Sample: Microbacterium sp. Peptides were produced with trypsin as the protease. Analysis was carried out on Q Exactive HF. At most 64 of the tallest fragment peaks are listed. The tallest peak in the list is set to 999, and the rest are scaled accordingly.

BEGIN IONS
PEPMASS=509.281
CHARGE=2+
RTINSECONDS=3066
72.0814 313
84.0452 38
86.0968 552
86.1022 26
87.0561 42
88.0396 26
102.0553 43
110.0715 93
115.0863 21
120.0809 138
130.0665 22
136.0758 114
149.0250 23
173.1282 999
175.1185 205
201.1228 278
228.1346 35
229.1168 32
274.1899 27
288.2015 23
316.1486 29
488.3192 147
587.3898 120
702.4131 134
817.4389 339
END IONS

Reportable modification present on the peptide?
The answer is no.

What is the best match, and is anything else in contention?
SLDDVTVLR 0.99

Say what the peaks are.
a2 (173.1282), L/I immonium (86.0968), y7 (817.4389), V immonium (72.0814), b2 (201.1228), y1 (175.1185), y4 (488.3192), y6 (702.4131), y5 (587.3898), int(LD) (229.1168), b3 (316.1486), D immonium (88.0396), y2 (288.2015)

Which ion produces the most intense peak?
m/z 173.1282 is a2: the first 2 residues (SL), charge 1+, minus CO.

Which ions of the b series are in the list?
b2 and b3.

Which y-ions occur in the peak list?
y1, y2, y4, y5, y6 and y7.